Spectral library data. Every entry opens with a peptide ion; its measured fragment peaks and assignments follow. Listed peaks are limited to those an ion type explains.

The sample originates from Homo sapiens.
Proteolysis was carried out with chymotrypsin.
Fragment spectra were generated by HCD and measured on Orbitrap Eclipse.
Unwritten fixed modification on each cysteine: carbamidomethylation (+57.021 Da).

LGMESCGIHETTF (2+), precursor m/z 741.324
120.080 [41] [imm F];
166.086 [45] [y(1)];
171.113 [59] [b(2)];
267.135 [34] [y(2)];
302.156 [20] [b(3)];
308.171 [14] [internal GIH];
318.113 [18] [internal GME];
368.158 [23] [internal HET];
403.202 [19] [a(4)];
431.197 [15] [b(4)];
437.214 [18] [internal GIHE];
468.200 [14] [internal CGIH];
616.274 [17] [y(5)-H2O];
634.284 [100] [y(5)];
804.385 [22] [y(7)];
985.415 [14] [b(9)];
1033.438 [15] [y(9)-H2O];
1051.451 [65] [y(9)];
1162.492 [33] [y(10)-H2O];
1180.497 [37] [y(10)];
1181.497 [45] [y(10) isotope];
1350.534 [16] [y(12)-H2O];
1368.556 [33] [y(12)];
1369.567 [47] [y(12) isotope]
Conf.: 0.99

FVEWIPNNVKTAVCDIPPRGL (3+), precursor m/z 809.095
120.081 [39] [imm F];
159.092 [15] [imm W];
201.125 [7] [internal VE-CO];
212.103 [14] [internal PN];
219.149 [85] [a(2)];
229.120 [6] [internal VE];
247.144 [59] [b(2)];
288.135 [12] [internal EW-CO];
298.119 [14] [internal EW-H2O];
316.130 [33] [internal EW];
326.147 [33] [internal PNN];
376.188 [57] [b(3)];
397.221 [14] [internal WIP];
415.199 [9] [internal VEW];
425.216 [26] [internal PNNV];
442.280 [7] [y(4)];
522.305 [13] [y(5)-NH3];
534.272 [15] [a(4)];
539.331 [100] [y(5)];
553.311 [11] [internal PNNVK];
562.268 [28] [b(4)];
652.415 [58] [y(6)];
675.344 [8] [b(5)];
767.442 [11] [y(7)];
770.410 [5] [y(14)++];
867.460 [12] [y(16)-NH3++];
867.962 [14] [y(16)-NH3++ isotope];
875.968 [57] [y(16)++];
927.473 [29] [y(8)];
932.503 [7] [y(17)++];
1026.542 [26] [y(9)];
1081.545 [6] [b(9)-H2O];
1097.576 [25] [y(10)];
1198.624 [50] [y(11)];
1326.716 [38] [y(12)];
1327.718 [43] [y(12) isotope];
1425.785 [8] [y(13)];
1426.781 [10] [y(13) isotope];
1750.923 [8] [y(16)]
Conf.: 0.99